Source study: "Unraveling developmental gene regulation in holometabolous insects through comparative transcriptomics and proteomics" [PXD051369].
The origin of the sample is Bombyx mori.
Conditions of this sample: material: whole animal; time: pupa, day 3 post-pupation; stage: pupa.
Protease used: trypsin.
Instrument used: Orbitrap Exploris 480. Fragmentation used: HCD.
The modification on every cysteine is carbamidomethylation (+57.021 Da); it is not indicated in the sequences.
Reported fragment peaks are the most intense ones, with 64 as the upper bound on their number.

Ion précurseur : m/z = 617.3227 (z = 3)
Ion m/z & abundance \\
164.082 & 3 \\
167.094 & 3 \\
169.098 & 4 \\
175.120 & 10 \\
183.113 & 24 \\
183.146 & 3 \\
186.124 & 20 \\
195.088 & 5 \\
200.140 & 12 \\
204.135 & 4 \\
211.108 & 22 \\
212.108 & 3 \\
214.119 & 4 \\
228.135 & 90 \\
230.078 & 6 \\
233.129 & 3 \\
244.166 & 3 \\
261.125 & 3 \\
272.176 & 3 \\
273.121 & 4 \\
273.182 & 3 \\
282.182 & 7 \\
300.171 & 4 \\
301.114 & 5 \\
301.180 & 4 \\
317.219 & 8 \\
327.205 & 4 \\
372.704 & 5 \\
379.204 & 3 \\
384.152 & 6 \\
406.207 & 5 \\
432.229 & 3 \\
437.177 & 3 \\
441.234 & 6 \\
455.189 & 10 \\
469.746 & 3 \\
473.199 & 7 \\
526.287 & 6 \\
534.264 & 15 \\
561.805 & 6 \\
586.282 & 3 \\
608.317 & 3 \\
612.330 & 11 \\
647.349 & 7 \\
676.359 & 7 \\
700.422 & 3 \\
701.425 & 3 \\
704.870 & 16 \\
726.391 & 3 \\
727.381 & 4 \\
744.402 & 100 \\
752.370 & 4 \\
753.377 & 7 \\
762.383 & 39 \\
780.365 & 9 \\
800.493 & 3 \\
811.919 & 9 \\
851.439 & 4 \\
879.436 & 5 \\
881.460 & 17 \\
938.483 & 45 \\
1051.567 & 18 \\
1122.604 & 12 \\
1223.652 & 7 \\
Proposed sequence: LNVN[Deamidated]GGATALGHPLGASGSR
Chance of being right: 0.99
Alternative assignments: none
Theoretical neutral mass: 1848.9442 Da
Mass error: +1.1 ppm
Backbone bonds with an ion: 14 of 19
Protein's organism: Bombyx mori
Precursor neutral mass: 1848.946 Da
Peak labels: 167.094 = int. GH-CO, 175.120 = y1, 186.124 = int. NV-CO, 195.088 = int. GH, 200.140 = a2, 211.108 = b2-NH3, 214.119 = int. NV, 228.135 = b2, 230.078 = int. N[Deamidated]GG, 273.121 = int. GASG, 301.114 = int. N[Deamidated]GGA, 327.205 = b3, 372.704 = y8 2+, 406.207 = y4, 432.229 = y9-H2O 2+, 441.234 = y9 2+, 469.746 = y10 2+, 526.287 = y11 2+, 534.264 = y6, 561.805 = y12 2+, 612.330 = y13 2+, 647.349 = y7, 676.359 = y15 2+, 704.870 = y16 2+, 726.391 = y8-H2O, 727.381 = y8-NH3, 744.402 = y8, 753.377 = y17-H2O 2+, 762.383 = y17 2+, 811.919 = y18 2+, 881.460 = y9, 938.483 = y10, 1051.567 = y11, 1122.604 = y12, 1223.652 = y13